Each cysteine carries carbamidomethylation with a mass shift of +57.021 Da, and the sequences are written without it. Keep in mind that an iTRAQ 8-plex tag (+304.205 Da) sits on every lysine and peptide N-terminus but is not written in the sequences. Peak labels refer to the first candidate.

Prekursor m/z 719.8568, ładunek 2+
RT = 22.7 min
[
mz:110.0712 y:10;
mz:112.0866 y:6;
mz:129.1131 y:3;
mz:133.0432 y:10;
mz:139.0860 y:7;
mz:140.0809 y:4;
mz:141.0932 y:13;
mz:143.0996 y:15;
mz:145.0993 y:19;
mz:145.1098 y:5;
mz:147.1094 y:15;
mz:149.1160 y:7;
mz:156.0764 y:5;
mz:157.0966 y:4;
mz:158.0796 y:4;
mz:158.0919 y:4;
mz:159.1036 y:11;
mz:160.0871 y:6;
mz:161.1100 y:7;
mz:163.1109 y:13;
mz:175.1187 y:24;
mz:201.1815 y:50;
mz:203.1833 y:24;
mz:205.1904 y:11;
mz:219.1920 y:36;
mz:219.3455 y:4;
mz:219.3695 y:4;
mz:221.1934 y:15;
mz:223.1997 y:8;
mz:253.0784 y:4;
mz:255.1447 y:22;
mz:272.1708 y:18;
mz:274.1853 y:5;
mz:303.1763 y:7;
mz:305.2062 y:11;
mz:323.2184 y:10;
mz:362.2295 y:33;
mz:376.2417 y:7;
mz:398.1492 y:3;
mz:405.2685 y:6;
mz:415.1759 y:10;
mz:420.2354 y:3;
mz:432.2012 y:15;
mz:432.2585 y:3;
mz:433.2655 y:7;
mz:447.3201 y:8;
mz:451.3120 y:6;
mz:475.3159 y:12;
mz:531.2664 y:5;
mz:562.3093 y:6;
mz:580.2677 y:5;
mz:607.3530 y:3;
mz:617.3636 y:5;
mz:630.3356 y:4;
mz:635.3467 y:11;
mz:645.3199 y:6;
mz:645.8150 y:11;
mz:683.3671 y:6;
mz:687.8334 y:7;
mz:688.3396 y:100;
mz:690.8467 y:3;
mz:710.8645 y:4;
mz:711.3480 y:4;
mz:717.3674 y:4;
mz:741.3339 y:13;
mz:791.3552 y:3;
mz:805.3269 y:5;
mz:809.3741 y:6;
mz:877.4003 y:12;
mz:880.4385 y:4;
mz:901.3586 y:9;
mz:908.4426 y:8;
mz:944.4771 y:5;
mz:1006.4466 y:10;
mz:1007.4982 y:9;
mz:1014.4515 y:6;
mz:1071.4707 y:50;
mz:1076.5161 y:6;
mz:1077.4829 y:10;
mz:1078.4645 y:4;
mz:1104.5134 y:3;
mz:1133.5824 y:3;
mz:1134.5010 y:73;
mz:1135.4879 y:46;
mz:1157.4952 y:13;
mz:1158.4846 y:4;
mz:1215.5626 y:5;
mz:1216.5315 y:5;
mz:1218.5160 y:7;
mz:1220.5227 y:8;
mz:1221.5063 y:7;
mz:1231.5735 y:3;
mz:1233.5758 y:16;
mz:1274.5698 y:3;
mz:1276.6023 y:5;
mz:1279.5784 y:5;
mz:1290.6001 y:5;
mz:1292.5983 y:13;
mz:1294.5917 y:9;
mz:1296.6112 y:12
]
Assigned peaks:
ion	m/z
y1	175.1187
y2	272.1708
y3	432.2012
y4	531.2664
y5	630.3356
y6	717.3674
y7	877.4003
y8	1006.4466
y9	1077.4829
b1	362.2295
b2	433.2655
b3	562.3093
b5	809.3741
b6	908.4426
b7	1007.4982
y1-NH3	158.0919
y2-NH3	255.1447
y3-NH3	415.1759
b5-H2O	791.3552
a2	405.2685
parent-NH3(2+)	711.3480
R-NH3 immonium	112.0866
R immonium	129.1131
C(cam) immonium	133.0432
Peptide: GAECSVVCPR
Match confidence: 99%
Molecular formula: C51[13C]7H99N18[15N]O19S2 | Precursor mass error: -1.4 ppm | Taxon: Penaeus vannamei | Specificity: one end was not made by the enzyme | Residues the ladder does not order: none

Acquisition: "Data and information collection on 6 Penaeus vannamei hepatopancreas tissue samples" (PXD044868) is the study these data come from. In terms of species, the sample is from Penaeus vannamei. Conditions of this sample: material: hepatopancreas; treatment: white spot syndrome virus infection; time: 12 h post infection. Digestion protease: trypsin. The spectra were recorded on Q Exactive HF.